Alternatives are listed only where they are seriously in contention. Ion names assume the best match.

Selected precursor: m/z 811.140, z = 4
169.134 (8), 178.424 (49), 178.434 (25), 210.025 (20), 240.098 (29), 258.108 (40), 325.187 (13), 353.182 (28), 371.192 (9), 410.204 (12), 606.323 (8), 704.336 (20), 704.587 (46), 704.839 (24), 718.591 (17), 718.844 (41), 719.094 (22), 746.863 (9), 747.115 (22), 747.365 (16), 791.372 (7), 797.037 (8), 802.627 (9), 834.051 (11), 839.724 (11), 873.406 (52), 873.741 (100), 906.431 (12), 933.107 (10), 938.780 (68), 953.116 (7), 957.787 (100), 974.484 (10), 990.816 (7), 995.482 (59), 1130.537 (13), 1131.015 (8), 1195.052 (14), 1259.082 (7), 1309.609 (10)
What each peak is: none made
Putative peptide: not identified
Observed mass: 3240.531 Da

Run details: Organism: Homo sapiens. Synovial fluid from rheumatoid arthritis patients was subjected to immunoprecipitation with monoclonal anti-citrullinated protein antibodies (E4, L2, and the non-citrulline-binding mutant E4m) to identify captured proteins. Recorded for this sample: material: synovial fluid, immunoprecipitated; clinical group: rheumatoid arthritis. Digested with trypsin. Note that the data were acquired on Orbitrap Fusion Lumos with HCD fragmentation.